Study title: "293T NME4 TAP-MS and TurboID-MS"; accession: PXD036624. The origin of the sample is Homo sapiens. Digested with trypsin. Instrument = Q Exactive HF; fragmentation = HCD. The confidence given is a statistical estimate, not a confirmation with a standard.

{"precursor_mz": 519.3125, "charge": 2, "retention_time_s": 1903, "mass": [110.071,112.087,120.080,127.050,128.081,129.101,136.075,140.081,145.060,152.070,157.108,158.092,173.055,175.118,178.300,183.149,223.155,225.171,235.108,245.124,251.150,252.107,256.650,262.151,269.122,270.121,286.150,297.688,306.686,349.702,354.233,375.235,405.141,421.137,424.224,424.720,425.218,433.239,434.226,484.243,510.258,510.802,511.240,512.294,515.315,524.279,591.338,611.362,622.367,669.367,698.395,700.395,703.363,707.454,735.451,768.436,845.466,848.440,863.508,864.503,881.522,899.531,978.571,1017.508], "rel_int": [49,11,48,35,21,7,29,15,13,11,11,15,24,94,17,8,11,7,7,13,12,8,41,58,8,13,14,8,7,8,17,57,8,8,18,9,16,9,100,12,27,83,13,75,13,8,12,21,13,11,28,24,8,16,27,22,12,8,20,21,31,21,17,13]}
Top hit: RLVGD[-18.0106]VIQR (confidence 80%)
Explained peaks:
112.087,immonium R-NH3
157.108,y1-H2O
158.092,y1-NH3
175.118,y1
262.151,b5++
286.150,y2-NH3
510.802,prec-NH3++
622.367,b6
669.367,y6
707.454,a7
735.451,b7
768.436,y7
863.508,b8
881.522,y8